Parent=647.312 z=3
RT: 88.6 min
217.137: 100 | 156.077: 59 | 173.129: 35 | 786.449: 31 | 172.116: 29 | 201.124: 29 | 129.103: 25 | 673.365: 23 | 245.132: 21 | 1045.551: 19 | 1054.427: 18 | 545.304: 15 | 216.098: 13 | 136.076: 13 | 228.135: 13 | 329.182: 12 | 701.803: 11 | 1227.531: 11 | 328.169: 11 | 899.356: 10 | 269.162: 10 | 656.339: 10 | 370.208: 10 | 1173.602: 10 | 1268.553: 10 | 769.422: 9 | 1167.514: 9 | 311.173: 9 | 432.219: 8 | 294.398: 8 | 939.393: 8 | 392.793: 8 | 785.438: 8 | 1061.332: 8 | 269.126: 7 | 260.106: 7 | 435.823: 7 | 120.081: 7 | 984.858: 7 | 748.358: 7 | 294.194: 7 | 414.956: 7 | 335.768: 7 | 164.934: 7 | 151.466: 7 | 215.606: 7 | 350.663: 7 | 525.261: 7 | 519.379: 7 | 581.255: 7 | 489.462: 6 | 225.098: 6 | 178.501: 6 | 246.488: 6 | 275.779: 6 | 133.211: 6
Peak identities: y1 +H = 156.077, y2 +I = 269.162, y8 = 939.393, y9 +D = 1054.427, y10 +I = 1167.514, y11 +T = 1268.553, b2 +MI = 245.132, b3-H2O = 328.169, a2 = 217.137, LNT-H2O internal = 311.173, LNT internal = 329.182
Shortlist:
1. MITVLNTIDTGHEDMIH, 99%
Modifications: none
Calculated mass: 1938.9179 Da
Bonds covered: 7 of 16
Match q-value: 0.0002
Protein match: Protein SEC13 homolog (LOC113505023, A0A7E5WRE9)
Measured neutral mass: 1938.914 Da

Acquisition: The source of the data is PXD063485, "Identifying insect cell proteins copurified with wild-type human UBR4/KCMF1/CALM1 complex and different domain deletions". The origin of the sample is Trichoplusia ni. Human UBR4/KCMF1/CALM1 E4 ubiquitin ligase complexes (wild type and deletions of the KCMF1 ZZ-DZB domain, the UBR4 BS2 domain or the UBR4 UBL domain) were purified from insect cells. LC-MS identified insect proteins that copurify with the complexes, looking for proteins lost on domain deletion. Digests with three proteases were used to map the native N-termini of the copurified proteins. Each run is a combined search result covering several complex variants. Conditions of this sample: strain: High Five cells; material: purified recombinant human UBR4/KCMF1/CALM1 complex with copurified insect proteins; extract: HisTrap affinity and size-exclusion purification. The peptides come from proteins digested with Asp-N. For these measurements the instrument was Orbitrap Exploris 480 and fragmentation was done by HCD.